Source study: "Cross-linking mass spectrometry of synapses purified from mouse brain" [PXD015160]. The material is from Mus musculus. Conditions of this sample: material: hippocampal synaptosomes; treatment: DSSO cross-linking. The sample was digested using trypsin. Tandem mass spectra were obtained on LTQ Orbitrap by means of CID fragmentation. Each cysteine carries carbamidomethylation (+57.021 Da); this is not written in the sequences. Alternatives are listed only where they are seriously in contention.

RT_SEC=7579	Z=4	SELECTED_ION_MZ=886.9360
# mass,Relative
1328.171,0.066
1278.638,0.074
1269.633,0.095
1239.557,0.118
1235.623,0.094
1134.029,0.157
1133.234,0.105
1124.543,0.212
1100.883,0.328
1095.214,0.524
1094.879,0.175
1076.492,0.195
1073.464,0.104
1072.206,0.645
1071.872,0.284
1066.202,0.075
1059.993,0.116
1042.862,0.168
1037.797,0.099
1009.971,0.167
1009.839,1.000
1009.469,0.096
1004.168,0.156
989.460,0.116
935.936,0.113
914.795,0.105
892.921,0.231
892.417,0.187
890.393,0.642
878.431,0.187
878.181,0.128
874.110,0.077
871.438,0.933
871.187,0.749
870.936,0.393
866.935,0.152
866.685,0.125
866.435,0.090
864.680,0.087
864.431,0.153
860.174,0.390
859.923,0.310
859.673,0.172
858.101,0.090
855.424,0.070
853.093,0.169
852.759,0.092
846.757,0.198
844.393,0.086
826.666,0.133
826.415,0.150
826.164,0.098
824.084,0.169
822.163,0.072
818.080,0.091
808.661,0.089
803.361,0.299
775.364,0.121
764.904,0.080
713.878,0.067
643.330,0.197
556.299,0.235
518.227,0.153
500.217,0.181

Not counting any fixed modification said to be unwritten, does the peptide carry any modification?
The answer is yes: oxidation on M1.

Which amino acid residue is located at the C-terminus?
Arginine, written R.

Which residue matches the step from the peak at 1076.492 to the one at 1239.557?
Gap 163.065: tyrosine (Y), residue mass 163.063.

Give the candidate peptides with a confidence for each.
M(+15.99)PSSVPLRAPVQFTFSPHGGPVYSVSCSPFHR
Chance of being right: 0.99
Runners-up: none found

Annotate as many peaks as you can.
556.299 (y4), 643.330 (y5 +S), 803.361 (y6 +C), 890.393 (y7 +S), 989.460 (y8 +V), 1076.492 (y9 +S), 1239.557 (y10 +Y), 775.364 (y14^2), 892.417 (y16^2 +PH), 935.936 (y17^2 +S), 1009.469 (y18^2 +F), 1059.993 (y19^2 +T), 1009.839 (y27^3), 1042.862 (y28^3 +V), 1071.872 (y29^3 +S), 1100.883 (y30^3 +S), 1133.234 (y31^3 +P), 518.227 (b5), 713.878 (b13^2), 1278.638 (b24^2), 852.759 (b24^3), 1328.171 (b25^2 +V), 914.795 (b26^3 +S), 500.217 (b5-18), 1269.633 (b24-18^2), 870.936 (precursor-64^4), 853.093 (b24^3 isotope), 871.187 (precursor-64^4 isotope), 871.438 (precursor-64^4 2nd isotope), 892.921 (y16^2 isotope), 1009.971 (y18^2 isotope), 1072.206 (y29^3 isotope)